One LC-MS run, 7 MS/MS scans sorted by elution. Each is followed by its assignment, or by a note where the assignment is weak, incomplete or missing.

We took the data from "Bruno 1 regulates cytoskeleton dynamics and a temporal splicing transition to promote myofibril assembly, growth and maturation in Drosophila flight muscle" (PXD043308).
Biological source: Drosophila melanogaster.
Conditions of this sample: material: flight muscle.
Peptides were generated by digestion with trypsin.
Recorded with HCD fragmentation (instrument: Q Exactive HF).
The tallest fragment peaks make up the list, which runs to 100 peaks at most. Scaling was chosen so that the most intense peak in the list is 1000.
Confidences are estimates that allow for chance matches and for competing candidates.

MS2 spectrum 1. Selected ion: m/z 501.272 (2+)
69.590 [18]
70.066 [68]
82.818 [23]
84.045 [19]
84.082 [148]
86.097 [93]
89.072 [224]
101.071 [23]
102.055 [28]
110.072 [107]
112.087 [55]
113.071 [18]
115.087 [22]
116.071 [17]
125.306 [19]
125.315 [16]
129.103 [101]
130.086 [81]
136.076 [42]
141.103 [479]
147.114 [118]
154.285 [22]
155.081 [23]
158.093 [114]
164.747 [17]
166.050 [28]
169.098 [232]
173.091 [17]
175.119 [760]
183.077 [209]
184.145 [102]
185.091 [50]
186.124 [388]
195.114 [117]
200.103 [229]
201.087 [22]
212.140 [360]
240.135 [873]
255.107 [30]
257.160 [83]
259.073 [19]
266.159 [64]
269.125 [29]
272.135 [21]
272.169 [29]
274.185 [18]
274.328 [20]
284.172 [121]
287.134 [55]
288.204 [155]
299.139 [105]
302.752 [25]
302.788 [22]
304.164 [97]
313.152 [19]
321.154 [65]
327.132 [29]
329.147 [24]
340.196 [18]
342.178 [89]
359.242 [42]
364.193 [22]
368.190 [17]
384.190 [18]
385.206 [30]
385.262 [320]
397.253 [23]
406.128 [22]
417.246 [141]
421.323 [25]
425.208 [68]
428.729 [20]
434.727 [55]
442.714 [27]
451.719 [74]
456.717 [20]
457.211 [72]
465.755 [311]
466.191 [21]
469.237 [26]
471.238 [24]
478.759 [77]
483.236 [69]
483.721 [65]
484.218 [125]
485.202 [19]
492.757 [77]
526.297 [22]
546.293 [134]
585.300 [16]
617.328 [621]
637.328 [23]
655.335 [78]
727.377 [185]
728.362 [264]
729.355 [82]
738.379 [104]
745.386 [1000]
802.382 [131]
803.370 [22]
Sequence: AK[Carbamidomethyl]QAEIER
Posterior probability: 0.90
PTMs: carbamidomethylation on K2; Theoretical neutral mass: 1000.5302 Da; Observed mass: 1000.529 Da
Peak identities: imm(E-H2O) 84.045; imm(L/I) 86.097; imm(Q) 101.071; imm(E) 102.055; imm(R-NH3) 112.087; y1-NH3 158.093; internal AE-CO 173.091; y1 175.119; internal AE-H2O 183.077; internal QA 200.103; internal AE 201.087; b2-NH3 240.135; b2 257.160; y2-NH3 287.134; y2 304.164; internal QAE 329.147; y6-H2O^2 364.193; b3-NH3 368.190; y3 417.246; y7^2 465.755; prec-NH3^2 492.757; y4 546.293; b5 585.300; y5 617.328; y6-H2O 727.377; y6-NH3 728.362; y6 745.386

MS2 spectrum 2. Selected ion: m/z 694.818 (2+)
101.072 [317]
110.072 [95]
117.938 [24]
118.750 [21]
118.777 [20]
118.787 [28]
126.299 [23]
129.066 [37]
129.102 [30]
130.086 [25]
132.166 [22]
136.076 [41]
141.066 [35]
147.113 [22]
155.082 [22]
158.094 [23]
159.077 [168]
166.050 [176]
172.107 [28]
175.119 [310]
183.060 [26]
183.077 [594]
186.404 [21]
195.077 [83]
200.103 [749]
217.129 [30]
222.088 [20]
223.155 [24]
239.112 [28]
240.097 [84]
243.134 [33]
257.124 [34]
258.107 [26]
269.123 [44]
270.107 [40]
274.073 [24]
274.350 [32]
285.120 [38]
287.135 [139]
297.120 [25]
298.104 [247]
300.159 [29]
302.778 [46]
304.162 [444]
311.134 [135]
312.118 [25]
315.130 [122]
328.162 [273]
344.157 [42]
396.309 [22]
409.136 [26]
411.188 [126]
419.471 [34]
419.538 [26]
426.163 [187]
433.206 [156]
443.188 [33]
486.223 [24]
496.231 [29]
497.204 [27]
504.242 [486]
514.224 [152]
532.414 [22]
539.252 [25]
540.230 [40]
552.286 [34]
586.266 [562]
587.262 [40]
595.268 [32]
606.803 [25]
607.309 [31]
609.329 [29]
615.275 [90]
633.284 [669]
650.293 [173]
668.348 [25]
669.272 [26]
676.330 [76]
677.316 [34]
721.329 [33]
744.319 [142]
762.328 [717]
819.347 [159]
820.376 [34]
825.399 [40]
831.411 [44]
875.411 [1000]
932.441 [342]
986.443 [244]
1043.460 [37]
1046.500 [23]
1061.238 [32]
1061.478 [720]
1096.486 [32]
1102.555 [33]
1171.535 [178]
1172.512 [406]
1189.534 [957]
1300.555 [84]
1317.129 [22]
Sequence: AQQE[Carbamidomethyl]LEEAEER
Posterior probability: 0.75
Other contenders: anything else [0.25]
Observed mass: 1387.621 Da
Peak identities: imm(Q) 101.072; y1-NH3 158.094; a2 172.107; y1 175.119; b2-NH3 183.077; b2 200.103; internal LE 243.134; internal QQ 257.124; y2-NH3 287.135; internal QE[Carbamidomethyl]-H2O 297.120; y2 304.162; b3-NH3 311.134; internal QE[Carbamidomethyl] 315.130; b3 328.162; y3 433.206; internal QQE[Carbamidomethyl] 443.188; b4-NH3 497.204; y4 504.242; b4 514.224; y9-H2O^2 586.266; y9^2 595.268; y5-H2O 615.275; y5 633.284; y10-H2O^2 650.293; y6-H2O 744.319; y6 762.328; y7 875.411; y8-H2O 1043.460; y8 1061.478; y9-NH3 1172.512; y9 1189.534; y10-NH3 1300.555

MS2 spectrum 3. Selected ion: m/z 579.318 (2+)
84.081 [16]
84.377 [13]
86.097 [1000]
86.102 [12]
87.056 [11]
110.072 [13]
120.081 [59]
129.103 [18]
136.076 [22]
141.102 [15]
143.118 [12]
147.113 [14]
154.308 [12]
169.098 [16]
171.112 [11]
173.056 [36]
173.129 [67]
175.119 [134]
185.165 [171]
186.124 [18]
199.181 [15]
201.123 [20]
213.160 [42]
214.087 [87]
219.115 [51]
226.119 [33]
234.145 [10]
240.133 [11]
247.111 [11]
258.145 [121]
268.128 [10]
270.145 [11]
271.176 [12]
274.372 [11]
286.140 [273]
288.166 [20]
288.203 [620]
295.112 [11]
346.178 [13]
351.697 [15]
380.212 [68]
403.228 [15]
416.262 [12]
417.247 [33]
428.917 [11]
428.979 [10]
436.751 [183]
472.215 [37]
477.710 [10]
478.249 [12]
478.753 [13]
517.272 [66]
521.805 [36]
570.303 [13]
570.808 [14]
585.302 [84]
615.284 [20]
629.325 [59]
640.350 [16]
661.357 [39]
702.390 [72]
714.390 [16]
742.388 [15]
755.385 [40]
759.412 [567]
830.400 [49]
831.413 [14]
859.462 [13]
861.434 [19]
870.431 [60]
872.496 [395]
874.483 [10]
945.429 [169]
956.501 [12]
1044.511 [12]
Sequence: DGIIGK[Carbamidomethyl]NDLR
Posterior probability: 0.90
PTMs: carbamidomethylation on K6; Theoretical neutral mass: 1156.6200 Da; Taxon: Drosophila melanogaster; Observed mass: 1156.621 Da
Peak identities: imm(L/I) 86.097; imm(N) 87.056; internal GI-CO 143.118; internal GI 171.112; b2 173.056; y1 175.119; a3 258.145; b3-H2O 268.128; y2-NH3 271.176; b3 286.140; y2 288.203; y5^2 351.697; y6^2 380.212; y3 403.228; y7^2 436.751; internal GK[Carbamidomethyl]ND 472.215; y4 517.272; y9^2 521.805; prec-NH3^2 570.808; y5 702.390; y6-NH3 742.388; y6 759.412; b8 870.431; y7 872.496

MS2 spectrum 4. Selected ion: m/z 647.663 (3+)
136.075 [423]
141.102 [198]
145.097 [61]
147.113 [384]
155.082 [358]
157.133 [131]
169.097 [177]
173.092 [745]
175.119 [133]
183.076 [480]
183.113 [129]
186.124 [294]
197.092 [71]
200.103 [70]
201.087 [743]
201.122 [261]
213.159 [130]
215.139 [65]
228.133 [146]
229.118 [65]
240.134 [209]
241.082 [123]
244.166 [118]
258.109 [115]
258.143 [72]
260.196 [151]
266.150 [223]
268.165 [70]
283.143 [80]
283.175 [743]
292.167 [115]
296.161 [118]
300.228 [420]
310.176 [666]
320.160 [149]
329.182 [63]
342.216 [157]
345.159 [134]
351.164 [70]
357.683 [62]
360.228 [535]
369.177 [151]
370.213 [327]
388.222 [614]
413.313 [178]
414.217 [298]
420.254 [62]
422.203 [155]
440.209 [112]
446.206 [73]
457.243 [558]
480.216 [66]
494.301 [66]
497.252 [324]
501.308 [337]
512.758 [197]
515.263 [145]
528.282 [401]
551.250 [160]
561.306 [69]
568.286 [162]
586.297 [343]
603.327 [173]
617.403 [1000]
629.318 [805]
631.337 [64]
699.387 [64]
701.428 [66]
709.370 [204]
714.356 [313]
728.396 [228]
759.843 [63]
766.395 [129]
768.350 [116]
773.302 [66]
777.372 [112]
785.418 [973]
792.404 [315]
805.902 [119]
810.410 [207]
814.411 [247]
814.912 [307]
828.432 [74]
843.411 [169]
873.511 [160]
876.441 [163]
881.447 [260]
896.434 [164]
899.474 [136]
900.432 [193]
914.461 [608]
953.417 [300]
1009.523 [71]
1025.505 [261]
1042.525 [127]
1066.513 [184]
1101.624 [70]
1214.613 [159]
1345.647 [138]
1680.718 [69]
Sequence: EALPK[Carbamidomethyl]MTAQEGVTAFYK
Posterior probability: 0.75
Other contenders: anything else [0.25]
Observed mass: 1939.967 Da
Peak identities: imm(Y) 136.075; y1 147.113; a2 173.092; b2-H2O 183.076; internal VT-H2O 183.113; internal AQ 200.103; b2 201.087; internal VT 201.122; internal GVT-H2O 240.134; internal QE 258.109; internal GVT 258.143; internal PK[Carbamidomethyl] 283.175; y2-H2O 292.167; b3-H2O 296.161; y2 310.176; internal TAF 320.160; internal GVTA 329.182; internal PK[Carbamidomethyl]M 414.217; y3 457.243; y9-H2O^2 512.758; internal PK[Carbamidomethyl]MT 515.263; y4 528.282; internal PK[Carbamidomethyl]MTA 586.297; b6-H2O 709.370; internal PK[Carbamidomethyl]MTAQ 714.356; y6 728.396; y7 785.418; y14-NH3^2 805.902; b7-H2O 810.410; y14^2 814.411; y14^2 M+1 814.912; b7 828.432; b8-H2O 881.447; b8 899.474; y8 914.461; b9-H2O 1009.523; y9-NH3 1025.505; y9 1042.525; y11 1214.613; y12 1345.647

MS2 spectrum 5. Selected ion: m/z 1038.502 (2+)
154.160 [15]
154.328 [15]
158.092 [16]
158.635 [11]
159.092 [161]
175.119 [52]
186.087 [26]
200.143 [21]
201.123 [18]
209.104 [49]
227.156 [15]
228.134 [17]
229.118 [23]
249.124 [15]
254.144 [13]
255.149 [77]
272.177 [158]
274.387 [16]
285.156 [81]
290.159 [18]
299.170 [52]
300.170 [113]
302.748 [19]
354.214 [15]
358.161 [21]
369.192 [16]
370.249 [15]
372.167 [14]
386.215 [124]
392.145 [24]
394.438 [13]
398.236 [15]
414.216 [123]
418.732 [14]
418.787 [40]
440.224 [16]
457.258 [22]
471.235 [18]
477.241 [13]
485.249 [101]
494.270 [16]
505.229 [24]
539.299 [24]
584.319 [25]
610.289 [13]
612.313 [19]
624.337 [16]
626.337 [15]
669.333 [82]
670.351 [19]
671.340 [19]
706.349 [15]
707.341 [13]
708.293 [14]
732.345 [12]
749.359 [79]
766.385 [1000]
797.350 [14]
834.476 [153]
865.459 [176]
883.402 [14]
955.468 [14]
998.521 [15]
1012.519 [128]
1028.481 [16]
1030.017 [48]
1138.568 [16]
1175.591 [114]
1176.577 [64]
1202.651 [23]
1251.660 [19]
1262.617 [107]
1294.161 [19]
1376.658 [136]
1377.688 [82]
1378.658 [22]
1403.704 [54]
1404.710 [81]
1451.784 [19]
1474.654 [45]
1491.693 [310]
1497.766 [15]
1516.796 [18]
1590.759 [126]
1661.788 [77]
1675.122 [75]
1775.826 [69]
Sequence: WLNAVDNSYFVPGPEPNR as its M+1 isotope
Posterior probability: 0.99
PTMs: none; Theoretical neutral mass: 2073.9908 Da; Taxon: Drosophila melanogaster; Observed mass: 2074.989 Da (M+1 peak)
Peak identities: y1-NH3 158.092; imm(W) 159.092; y1 175.119; internal NA 186.087; internal LN 228.134; a2 272.177; internal NAV 285.156; internal LNA 299.170; b2 300.170; y3-NH3 369.192; y3 386.215; b3 414.216; a4 457.258; b4 485.249; b5 584.319; y5 612.313; y6 669.333; y7-NH3 749.359; y7 766.385; y8 865.459; b8-NH3 883.402; y9 1012.519; y10 1175.591; y11 1262.617; y12 1376.658; y13-NH3 1474.654; y13 1491.693; y14 1590.759; y15 1661.788; y16 1775.826

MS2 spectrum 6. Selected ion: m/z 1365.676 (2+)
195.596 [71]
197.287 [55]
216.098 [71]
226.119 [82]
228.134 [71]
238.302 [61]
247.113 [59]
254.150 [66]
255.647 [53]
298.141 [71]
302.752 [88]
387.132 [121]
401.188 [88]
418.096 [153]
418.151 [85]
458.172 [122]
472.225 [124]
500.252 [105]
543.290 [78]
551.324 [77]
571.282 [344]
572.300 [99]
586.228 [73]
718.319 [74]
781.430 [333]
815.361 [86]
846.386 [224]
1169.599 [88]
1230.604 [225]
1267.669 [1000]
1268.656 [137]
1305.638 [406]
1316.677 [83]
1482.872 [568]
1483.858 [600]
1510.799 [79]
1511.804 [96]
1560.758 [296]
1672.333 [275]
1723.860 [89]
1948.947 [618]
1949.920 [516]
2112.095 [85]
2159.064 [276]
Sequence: APGVM[Oxidation]VPIPQYPLYSATISEYGMTK as its M+1 isotope
Posterior probability: 0.75
Other contenders: anything else [0.25]
Observed mass: 2729.337 Da (M+1 peak)
Peak identities: b3 226.119; internal PGV 254.150; internal PGVM[Oxidation] 401.188; b5 472.225; internal PGVM[Oxidation]V 500.252; b6 571.282; b8 781.430; y7 815.361; b11 1169.599; y14 1560.758; y17 1948.947; y19 2159.064

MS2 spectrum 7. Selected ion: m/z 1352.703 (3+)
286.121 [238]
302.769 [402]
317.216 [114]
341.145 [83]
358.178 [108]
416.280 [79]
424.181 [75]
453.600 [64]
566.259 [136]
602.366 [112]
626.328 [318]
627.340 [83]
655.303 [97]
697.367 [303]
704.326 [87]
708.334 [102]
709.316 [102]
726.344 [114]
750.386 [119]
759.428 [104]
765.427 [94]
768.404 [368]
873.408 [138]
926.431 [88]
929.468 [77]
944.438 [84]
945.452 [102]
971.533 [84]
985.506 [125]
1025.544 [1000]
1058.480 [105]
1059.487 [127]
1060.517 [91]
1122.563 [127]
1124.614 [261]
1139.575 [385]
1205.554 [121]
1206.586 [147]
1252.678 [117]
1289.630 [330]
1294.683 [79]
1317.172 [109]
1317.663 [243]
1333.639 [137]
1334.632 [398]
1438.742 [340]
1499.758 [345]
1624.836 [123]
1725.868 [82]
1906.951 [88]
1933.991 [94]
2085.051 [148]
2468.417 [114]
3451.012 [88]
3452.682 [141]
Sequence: ATMLESAPHLTHPLPIM[Oxidation]LPVYTWWQVPYYWVGIK as its M+2 isotope
Posterior probability: 0.90
PTMs: oxidation on M17; Theoretical neutral mass: 4053.0725 Da; Taxon: Drosophila melanogaster; Observed mass: 4055.087 Da (M+2 peak)
Peak identities: b3-H2O 286.121; y3 317.216; internal PIM[Oxidation] 358.178; y4 416.280; y5 602.366; b7 704.326; b14^2 750.386; y6 765.427; b18^2 985.506; y8 1025.544; y9 1124.614; y10 1252.678; b12 1289.630; y11 1438.742; b14 1499.758; y12 1624.836; y13 1725.868; y16 2085.051; b29 3452.682